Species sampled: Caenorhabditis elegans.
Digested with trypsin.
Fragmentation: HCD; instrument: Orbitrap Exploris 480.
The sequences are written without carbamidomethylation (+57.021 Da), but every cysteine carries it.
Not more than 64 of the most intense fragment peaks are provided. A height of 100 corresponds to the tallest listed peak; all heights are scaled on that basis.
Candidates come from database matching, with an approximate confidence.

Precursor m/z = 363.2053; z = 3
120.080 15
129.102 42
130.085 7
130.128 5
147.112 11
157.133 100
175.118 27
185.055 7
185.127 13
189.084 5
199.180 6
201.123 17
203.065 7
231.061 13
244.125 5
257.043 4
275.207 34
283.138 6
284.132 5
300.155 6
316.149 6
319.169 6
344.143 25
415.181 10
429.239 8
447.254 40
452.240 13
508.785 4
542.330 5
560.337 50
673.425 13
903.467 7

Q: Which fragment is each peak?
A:
157.13  a2
560.34  y5
129.10  y1-H2O
447.25  y4
275.21  y2
344.14  internal IDD
673.43  y6
185.13  b2
452.24  y8++
231.06  internal DD
147.11  y1
415.18  b4
429.24  y4-H2O
130.09  y1-NH3
203.07  internal DD-CO
903.47  y8
300.16  b3
542.33  y5-H2O
508.79  y9++

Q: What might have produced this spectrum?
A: {"AIDDILGDKK": 0.99}

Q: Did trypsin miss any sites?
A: 1; cleavage was missed after K9.